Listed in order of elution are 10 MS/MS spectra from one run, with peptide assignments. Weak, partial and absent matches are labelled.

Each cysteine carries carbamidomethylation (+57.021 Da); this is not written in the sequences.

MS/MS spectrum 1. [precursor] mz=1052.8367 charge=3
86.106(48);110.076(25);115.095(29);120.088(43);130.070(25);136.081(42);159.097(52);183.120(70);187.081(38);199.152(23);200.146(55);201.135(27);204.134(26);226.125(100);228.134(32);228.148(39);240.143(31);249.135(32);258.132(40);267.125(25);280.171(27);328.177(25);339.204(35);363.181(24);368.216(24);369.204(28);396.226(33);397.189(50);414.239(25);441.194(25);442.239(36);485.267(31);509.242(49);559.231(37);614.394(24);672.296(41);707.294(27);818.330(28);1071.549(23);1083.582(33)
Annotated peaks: 1083.582 [y9]; 228.134 [b2]; 397.189 [b3-NH3]
ID: QVWAYPQIGEM[Oxidation]DSYLLYHEELESLVK (0.60); anything else (0.40)
Measured neutral mass: 3155.488 Da

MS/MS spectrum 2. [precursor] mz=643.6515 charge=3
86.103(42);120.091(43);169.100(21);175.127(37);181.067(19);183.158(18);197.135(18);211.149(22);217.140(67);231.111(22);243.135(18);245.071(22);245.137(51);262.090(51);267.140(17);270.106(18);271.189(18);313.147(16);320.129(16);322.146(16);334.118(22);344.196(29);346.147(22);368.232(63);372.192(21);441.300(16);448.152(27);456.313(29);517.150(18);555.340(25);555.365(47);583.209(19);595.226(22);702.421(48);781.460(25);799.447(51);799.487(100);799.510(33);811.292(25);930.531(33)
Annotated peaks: 555.365 [y5]; 702.421 [y6]; 799.487 [y7]; 930.531 [y8]; 262.090 [b2]; 448.152 [b4]; 595.226 [b5]; 368.232 [y3-NH3]; 344.196 [int. PFV]
ID: NM[Oxidation]GEFFSVAMPFVAPLR (0.90)
Matched intensity: 34%; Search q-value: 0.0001; Taxon: Helicobacter pylori; Measured neutral mass: 1927.933 Da; Residues the ladder does not order: N1-M2, G3-E4, F6-A9, V13-R17

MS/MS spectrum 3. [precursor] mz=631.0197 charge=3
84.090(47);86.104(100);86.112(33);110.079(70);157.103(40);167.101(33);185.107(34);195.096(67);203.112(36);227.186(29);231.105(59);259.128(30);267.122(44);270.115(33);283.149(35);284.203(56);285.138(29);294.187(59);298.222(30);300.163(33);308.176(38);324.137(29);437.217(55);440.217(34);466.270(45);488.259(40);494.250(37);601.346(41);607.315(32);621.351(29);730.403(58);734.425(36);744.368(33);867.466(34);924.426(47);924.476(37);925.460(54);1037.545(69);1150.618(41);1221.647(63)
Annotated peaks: 294.187 [y2]; 488.259 [y4]; 601.346 [y5]; 924.476 [y8]; 1037.545 [y9]; 1150.618 [y10]
ID: VGTEGLLAILGHELGHFK (0.90)
Matched intensity: 16%; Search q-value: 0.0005; Measured neutral mass: 1890.037 Da; Residues the ladder does not order: V1-A8, G11-E13, G15-H16, F17-K18

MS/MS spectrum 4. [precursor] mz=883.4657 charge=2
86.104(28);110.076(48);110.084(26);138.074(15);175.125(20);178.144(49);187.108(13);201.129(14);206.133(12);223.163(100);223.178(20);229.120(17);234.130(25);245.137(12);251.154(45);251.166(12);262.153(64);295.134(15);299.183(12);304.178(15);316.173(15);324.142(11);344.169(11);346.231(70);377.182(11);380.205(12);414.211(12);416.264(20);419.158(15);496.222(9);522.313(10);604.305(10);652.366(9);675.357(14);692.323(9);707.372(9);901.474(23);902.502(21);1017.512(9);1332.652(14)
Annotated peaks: 262.153 [y2]; 377.182 [y3]; 604.305 [y5]; 675.357 [y6]; 251.154 [b2]; 522.313 [b5]; 346.231 [b3-H2O]
ID: HILASIDDLIANLDSR (0.90)
Matched intensity: 26%; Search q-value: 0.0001; Taxon: Helicobacter pylori; Measured neutral mass: 1764.917 Da; Residues the ladder does not order: H1-I2, L3-S5, I6-I10, N12-L13, S15-R16

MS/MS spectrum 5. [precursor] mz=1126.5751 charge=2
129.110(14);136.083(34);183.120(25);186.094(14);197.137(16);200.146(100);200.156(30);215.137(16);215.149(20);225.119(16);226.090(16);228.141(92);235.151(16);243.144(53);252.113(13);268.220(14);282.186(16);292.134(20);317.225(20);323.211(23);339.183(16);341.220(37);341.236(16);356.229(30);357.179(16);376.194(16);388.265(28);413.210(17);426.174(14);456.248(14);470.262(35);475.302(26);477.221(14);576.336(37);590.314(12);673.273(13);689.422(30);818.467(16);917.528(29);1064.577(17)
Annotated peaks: 576.336 [y6]; 689.422 [y7]; 818.467 [y8]; 917.528 [y9]; 341.220 [b3]; 470.262 [b4]; 323.211 [b3-H2O]
ID: NILELYQNAEFVEITSAGLK (0.90)
Matched intensity: 21%; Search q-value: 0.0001; Taxon: Helicobacter pylori; Measured neutral mass: 2251.136 Da; Residues the ladder does not order: N1-L3, L5-F11, T15-K20

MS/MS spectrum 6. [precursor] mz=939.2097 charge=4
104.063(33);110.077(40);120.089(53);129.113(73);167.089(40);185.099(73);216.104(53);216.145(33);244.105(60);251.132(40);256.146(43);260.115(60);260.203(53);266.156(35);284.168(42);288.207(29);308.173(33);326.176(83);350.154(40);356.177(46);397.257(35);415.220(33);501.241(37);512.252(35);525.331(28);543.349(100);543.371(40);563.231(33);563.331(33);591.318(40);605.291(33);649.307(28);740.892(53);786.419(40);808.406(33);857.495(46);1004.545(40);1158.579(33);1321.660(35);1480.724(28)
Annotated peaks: 543.349 [y5]; 1004.545 [y9]; 1321.660 [y12]; 591.318 [b5]; 740.892 [b13++]; 525.331 [y5-H2O]
ID: SKFEVVAHFINHAYYPDLVMAGEMFANEPSVIK (0.60); anything else (0.40)
Measured neutral mass: 3752.810 Da

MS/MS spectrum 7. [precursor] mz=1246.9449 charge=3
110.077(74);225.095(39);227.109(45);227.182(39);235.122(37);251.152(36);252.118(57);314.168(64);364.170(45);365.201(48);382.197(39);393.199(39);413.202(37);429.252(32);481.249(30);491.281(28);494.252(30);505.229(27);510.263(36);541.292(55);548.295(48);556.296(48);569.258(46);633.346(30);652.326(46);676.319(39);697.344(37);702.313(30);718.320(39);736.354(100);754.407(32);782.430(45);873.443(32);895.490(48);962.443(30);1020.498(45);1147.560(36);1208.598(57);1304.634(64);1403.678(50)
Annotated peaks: 510.263 [y4]; 736.354 [y6]; 1020.498 [y8]; 1304.634 [y11]; 895.490 [b9]; 782.430 [b15++]
ID: VVGFGANHLIEAIELEDHPFFVGVQFHPEFTSR (0.60); anything else (0.40)
Measured neutral mass: 3737.813 Da

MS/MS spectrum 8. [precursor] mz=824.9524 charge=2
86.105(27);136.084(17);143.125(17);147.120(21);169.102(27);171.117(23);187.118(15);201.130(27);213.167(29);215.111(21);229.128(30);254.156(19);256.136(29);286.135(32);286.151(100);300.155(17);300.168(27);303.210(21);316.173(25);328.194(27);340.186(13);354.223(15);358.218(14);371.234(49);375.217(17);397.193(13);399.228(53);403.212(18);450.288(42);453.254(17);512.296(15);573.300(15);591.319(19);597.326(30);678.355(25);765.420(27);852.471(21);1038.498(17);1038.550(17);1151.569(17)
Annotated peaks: 303.210 [y3]; 852.471 [y8]; 1038.550 [y9]; 171.117 [b2]; 399.228 [b4]; 371.234 [a4]
ID: VADLVLWSPAFFGVK (0.85); anything else (0.15)
Matched intensity: 18%; Measured neutral mass: 1647.890 Da; Residues the ladder does not order: V1-A2, D3-L4, V5-L6, S8-F12, G13-K15

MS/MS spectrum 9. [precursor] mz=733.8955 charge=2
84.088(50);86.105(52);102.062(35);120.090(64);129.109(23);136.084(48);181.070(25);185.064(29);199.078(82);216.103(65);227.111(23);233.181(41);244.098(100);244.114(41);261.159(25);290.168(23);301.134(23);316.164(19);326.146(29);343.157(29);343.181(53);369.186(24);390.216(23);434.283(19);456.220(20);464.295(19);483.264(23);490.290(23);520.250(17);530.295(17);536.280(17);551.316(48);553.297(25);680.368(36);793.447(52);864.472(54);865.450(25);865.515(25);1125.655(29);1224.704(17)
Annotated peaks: 464.295 [y4]; 551.316 [y5]; 680.368 [y6]; 793.447 [y7]; 864.472 [y8]; 244.098 [b2]; 343.157 [b3]
ID: NEVFLALESLGFK (0.99)
Matched intensity: 24%; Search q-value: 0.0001; Taxon: Helicobacter pylori; Measured neutral mass: 1465.776 Da; Residues the ladder does not order: N1-E2, F4-L5, L10-K13

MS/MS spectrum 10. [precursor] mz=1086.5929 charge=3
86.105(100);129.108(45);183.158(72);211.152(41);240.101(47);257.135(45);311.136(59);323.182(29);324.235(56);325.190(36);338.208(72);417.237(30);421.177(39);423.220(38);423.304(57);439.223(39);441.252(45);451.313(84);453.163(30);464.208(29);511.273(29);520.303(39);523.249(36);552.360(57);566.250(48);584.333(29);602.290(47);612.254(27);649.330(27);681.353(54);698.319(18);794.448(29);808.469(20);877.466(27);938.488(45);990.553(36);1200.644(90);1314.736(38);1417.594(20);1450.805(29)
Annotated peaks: 520.303 [y5]; 877.466 [y8]; 990.553 [y9]; 1450.805 [y13]; 338.208 [b3]
ID: [Gln->pyro-Glu]-QILIQEALGSNNPIVYAHLPIILDETSGKK (0.60); anything else (0.40)
Measured neutral mass: 3256.757 Da

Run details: Conditions of this sample: organism: Helicobacter pylori. The sample was digested using trypsin.